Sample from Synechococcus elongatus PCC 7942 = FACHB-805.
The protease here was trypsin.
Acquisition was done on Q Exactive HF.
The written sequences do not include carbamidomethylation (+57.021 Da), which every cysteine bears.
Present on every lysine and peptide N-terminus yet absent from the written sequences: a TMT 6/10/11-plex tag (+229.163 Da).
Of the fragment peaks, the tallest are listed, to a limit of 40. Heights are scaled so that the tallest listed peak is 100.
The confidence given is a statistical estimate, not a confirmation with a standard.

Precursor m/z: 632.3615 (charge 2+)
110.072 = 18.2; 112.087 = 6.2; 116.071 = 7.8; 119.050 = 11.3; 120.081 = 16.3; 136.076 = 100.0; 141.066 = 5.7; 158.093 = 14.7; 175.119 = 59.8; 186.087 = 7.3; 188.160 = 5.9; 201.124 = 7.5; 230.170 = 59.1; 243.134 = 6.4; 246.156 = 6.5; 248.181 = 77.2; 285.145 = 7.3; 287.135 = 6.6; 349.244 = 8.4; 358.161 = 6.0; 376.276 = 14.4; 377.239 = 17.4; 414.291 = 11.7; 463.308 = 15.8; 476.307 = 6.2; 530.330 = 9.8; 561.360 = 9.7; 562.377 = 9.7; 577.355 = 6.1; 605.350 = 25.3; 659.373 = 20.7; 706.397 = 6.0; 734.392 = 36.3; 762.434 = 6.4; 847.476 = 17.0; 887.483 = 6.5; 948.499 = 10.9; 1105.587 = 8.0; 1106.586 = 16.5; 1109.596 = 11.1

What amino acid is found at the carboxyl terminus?
R, arginine.

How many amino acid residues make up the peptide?
8 amino acid residues.

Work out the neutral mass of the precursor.
1262.708 Da = 2 × (m/z − 1.00728).

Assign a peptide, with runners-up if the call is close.
#1 FLDEILER, confident

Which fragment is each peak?
175.119 = y1 | 230.170 = whole tag | 734.392 = b4 | 605.350 = b3 | 659.373 = y5 | 377.239 = b1 | 847.476 = b5 | 120.081 = imm F | 158.093 = y1-NH3 | 530.330 = y4 | 349.244 = a1 | 287.135 = y2-NH3 | 887.483 = y7 | 112.087 = imm R-NH3 | 577.355 = a3 | 358.161 = int LDE | 706.397 = a4

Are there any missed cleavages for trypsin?
Zero missed sites.

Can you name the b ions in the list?
b1, b3, b4 and b5.

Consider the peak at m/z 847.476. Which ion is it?
The peak at m/z 847.476 is b5: the first 5 residues (FLDEI), charge 1+.

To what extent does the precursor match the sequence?
The expected m/z is 632.3609, making the error +0.9 ppm.